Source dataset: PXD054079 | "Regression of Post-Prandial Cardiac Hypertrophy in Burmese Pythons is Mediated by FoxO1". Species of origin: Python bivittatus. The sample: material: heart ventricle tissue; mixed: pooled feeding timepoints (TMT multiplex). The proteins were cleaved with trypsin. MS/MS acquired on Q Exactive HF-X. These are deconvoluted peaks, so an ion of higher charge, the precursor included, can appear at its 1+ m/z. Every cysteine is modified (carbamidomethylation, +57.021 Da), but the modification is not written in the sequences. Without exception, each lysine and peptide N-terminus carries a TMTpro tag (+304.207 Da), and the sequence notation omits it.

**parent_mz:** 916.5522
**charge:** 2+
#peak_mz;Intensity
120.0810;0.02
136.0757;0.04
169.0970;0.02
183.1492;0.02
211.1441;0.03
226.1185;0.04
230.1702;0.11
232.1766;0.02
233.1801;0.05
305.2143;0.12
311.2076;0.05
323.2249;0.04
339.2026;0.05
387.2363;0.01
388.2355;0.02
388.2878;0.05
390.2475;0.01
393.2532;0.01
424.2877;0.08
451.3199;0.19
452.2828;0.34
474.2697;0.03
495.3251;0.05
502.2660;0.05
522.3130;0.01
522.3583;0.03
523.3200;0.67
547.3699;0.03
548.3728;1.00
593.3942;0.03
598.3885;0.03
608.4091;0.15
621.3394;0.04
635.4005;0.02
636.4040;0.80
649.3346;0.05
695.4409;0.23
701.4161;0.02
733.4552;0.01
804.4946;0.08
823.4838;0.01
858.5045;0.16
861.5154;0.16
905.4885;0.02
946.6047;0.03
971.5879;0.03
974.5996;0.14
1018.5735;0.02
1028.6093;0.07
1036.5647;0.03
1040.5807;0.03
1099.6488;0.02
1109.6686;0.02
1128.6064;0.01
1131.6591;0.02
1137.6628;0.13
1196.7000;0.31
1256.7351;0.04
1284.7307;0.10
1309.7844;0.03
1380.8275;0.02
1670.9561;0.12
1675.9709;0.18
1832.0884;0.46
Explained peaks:
451.3199,y1 +K
548.3728,y2 +P
695.4409,y3 +F
858.5045,y4 +Y
971.5879,y5 +I
1028.6093,y6 +G
1099.6488,y7 +A
1196.7000,y8 +P
1309.7844,y9 +L
1380.8275,y10 +A
452.2828,b1 +F
523.3200,b2 +A
636.4040,b3 +L
733.4552,b4 +P
804.4946,b5 +A
861.5154,b6 +G
974.5996,b7 +I
1137.6628,b8 +Y
1284.7307,b9 +F
424.2877,a1
495.3251,a2
608.4091,a3
946.6047,a7
1109.6686,a8
1256.7351,a9
1832.0884,precursor
169.0970,internal PA
183.1492,internal LP-CO
211.1441,internal LP
226.1185,internal PAG
339.2026,internal LPAG
502.2660,internal PAGIY
649.3346,internal PAGIYF
120.0810,imm. F
136.0757,imm. Y
305.2143,cleaved tag
First choice: FALPAGIYFPK
Estimated confidence: 99%
Chemical formula: C79[13C]14H140N14[15N]4O19
Precursor error: +0.3 ppm
Protein match: Apolipoprotein B-100 (APOB, A0A9F3QUS3)
Position in protein: 3837-3847
Species: Python bivittatus
Precursor neutral mass: 1831.090 Da
Order not fixed by the main ion series: none